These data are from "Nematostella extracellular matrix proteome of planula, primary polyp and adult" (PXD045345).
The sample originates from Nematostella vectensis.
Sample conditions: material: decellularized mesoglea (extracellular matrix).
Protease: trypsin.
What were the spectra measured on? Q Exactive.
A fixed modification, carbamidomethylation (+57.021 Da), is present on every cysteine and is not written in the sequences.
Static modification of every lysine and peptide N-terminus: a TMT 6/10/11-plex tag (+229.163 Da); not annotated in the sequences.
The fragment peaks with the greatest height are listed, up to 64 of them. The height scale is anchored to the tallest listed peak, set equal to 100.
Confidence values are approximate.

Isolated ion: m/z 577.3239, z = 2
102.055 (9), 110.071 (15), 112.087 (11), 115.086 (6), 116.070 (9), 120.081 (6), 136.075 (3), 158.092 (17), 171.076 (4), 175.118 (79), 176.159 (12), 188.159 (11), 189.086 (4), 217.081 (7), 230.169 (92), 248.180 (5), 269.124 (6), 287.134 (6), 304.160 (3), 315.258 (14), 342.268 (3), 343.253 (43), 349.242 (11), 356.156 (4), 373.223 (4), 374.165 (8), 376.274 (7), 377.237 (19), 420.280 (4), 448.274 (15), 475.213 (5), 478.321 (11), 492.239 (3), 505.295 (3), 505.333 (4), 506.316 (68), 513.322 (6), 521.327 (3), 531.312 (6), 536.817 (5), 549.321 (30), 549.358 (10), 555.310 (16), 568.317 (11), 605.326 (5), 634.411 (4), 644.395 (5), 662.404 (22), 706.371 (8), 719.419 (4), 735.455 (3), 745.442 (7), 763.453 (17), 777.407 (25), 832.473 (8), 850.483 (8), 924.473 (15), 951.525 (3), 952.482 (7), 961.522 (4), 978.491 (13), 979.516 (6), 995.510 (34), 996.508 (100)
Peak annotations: 175.118 is y1, 304.160 is y2, 492.239 is y4, 605.326 is y5, 706.371 is y6, 777.407 is y7, 377.237 is b1, 448.274 is b2, 549.321 is b3, 662.404 is b4, 763.453 is b5, 850.483 is b6, 158.092 is y1-NH3, 287.134 is y2-NH3, 374.165 is y3-NH3, 475.213 is y4-NH3, 531.312 is b3-H2O, 644.395 is b4-H2O, 745.442 is b5-H2O, 832.473 is b6-H2O, 961.522 is b7-H2O, 349.242 is a1, 420.280 is a2, 521.327 is a3, 634.411 is a4, 735.455 is a5, 568.317 is parent-H2O^2+, 102.055 is immonium E, 112.087 is immonium R-NH3, 120.081 is immonium F, 230.169 is intact tag
Peptide call: FATLTSER
Confidence in the match: confident, 99%
Modifications: only the fixed ones; Elemental formula: C48[13C]4H85N12[15N]O16; Calculated monoisotopic mass: 1152.6342 Da; Bonds covered: 7 of 7; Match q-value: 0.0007; Protein match: threonine--tRNA ligase (NEMVEDRAFT_v1g219591, A7SYN6); Residues: 544-551; Measured neutral mass: 1152.633 Da; Order not fixed by the main ion series: none